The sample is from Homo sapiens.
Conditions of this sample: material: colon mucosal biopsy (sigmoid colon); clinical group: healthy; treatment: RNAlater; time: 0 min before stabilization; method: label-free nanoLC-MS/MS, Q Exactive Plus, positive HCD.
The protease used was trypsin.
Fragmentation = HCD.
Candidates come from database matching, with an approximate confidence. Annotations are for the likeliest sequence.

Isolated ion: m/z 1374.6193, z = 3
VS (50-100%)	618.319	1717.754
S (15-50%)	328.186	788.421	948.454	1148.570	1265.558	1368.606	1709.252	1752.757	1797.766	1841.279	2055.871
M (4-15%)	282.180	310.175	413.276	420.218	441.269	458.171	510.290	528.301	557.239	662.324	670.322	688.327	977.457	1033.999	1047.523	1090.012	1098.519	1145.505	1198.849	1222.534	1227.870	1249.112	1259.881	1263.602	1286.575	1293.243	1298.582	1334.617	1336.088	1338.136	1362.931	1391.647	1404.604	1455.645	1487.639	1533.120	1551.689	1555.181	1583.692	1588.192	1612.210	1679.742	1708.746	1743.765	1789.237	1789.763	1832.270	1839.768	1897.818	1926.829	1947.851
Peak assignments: 420.218 is y4; 618.319 is y6 +PT; 788.421 is y8 +GL; 948.454 is y9 +C(+57.02); 1047.523 is y10 +V; 1148.570 is y11 +T; 1263.602 is y12 +D; 1391.647 is y13 +Q; 1551.689 is y14 +C(+57.02); 1679.742 is y15 +Q; 1839.768 is y16 +C(+57.02); 2055.871 is y18 +ES; 1336.088 is y23++; 1404.604 is y24++ +H; 1555.181 is y27++ +SLT; 1583.692 is y28++ +G; 1612.210 is y29++ +G; 1717.754 is y31++ +PN; 1797.766 is y32++ +C(+57.02); 1841.279 is y33++ +S; 1897.818 is y34++ +L; 1265.558 is y34+++; 1298.582 is y35+++ +V; 328.186 is b3 +EVV; 441.269 is b4 +L; 528.301 is b5 +S; 688.327 is b6 +C(+57.02); 977.457 is b18++; 1033.999 is b19++ +I; 1098.519 is b20++ +E; 1487.639 is b26++; 1752.757 is b31++; 1708.746 is y31-H2O++; 1709.252 is y31-NH3++; 1789.237 is y32-NH3++; 1832.270 is y33-H2O++; 310.175 is b3-H2O; 510.290 is b5-H2O; 670.322 is b6-H2O; 1090.012 is b20-NH3++; 1743.765 is b31-H2O++; 413.276 is a4; 1368.606 is parent-H2O+++
Leading candidate: EVVLSC(+57.02)PNGGSLTHTYTHIESC(+57.02)QC(+57.02)QDTVC(+57.02)GLPTGTSR - 99%
Modified residues: carbamidomethylation on C6, carbamidomethylation on C22, carbamidomethylation on C24 and carbamidomethylation on C29
Formula: C168H269N51O62S4
Mass error: +0.3 ppm
Cleavages seen: 24 of 36
Organism: Homo sapiens